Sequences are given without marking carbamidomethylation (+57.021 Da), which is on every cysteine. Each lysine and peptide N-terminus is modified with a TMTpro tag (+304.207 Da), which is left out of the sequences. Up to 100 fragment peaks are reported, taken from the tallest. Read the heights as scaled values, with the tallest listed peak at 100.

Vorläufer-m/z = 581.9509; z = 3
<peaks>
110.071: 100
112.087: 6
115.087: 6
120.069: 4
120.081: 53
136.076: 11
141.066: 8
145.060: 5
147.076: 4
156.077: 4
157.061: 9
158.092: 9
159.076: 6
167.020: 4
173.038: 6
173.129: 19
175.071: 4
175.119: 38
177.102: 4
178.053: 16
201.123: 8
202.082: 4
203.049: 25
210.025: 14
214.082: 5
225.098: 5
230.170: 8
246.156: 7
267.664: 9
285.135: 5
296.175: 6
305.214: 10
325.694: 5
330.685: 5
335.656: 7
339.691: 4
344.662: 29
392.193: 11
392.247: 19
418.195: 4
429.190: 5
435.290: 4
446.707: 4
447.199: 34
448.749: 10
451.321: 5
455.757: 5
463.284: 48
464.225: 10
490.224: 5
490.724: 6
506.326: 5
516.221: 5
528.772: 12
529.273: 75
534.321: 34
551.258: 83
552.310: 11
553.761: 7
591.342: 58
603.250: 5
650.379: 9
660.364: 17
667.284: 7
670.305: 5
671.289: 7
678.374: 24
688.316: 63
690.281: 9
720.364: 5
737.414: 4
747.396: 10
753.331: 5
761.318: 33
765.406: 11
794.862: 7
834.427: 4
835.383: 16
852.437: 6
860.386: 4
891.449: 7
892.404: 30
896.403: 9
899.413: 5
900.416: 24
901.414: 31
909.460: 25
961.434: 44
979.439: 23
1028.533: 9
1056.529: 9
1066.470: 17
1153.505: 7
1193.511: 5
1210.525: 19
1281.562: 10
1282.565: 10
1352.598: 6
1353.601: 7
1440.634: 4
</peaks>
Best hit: SAAGSSSGFHSW[Dioxidation]AR
Confidence: 90%
Modified residues: dioxidation on W12; Molecular formula: C68[13C]7H111N21[15N]2O25; Precursor error: +0.7 ppm; Share of listed intensity explained: 68%; Bond coverage: 13 of 13; Protein match: Neurofilament heavy polypeptide (Nefh, P19246); Position in protein: 39-52; Organism: Mus musculus; Observed mass: 1742.831 Da
Ions assigned: 110.07 = imm H, 112.09 = imm R-NH3, 120.08 = imm F, 145.06 = int(GS), 147.08 = int(SS-CO), 157.06 = int(SS-H2O), 158.09 = y(1)-NH3, 175.07 = int(SS), 175.12 = y(1), 225.10 = int(HS), 246.16 = y(2), 285.14 = int(FH), 305.21 = whole tag, 335.66 = y(5)-H2O++, 344.66 = y(5)++, 392.25 = b(1), 418.20 = y(6)++, 429.19 = int(SGFH), 435.29 = a(2), 446.71 = y(7)++, 447.20 = y(3)-NH3, 463.28 = b(2), 464.23 = y(3), 490.22 = y(8)++, 490.72 = y(8)++ isotope, 506.33 = a(3), 534.32 = b(3), 551.26 = y(4), 591.34 = b(4), 650.38 = a(5), 660.36 = b(5)-H2O, 670.31 = y(5)-H2O, 671.29 = y(5)-NH3, 678.37 = b(5), 688.32 = y(5), 737.41 = a(6), 747.40 = b(6)-H2O, 765.41 = b(6), 834.43 = b(7)-H2O, 835.38 = y(6), 852.44 = b(7), 891.45 = b(8)-H2O, 892.40 = y(7), 909.46 = b(8), 961.43 = y(8)-H2O, 979.44 = y(8), 1028.53 = a(9), 1056.53 = b(9), 1066.47 = y(9), 1153.51 = y(10), 1210.53 = y(11), 1281.56 = y(12), 1282.57 = y(12) isotope, 1352.60 = y(13), 1353.60 = y(13) isotope

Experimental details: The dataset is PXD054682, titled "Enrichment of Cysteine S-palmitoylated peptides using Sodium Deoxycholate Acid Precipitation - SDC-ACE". Species in the dataset: Acyrthosiphon pisum and Mus musculus. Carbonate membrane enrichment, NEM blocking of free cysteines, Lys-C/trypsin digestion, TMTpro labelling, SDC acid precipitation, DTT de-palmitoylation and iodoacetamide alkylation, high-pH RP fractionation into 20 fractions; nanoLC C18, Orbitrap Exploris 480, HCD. The proteins underwent trypsin digestion. Fragmentation method: HCD.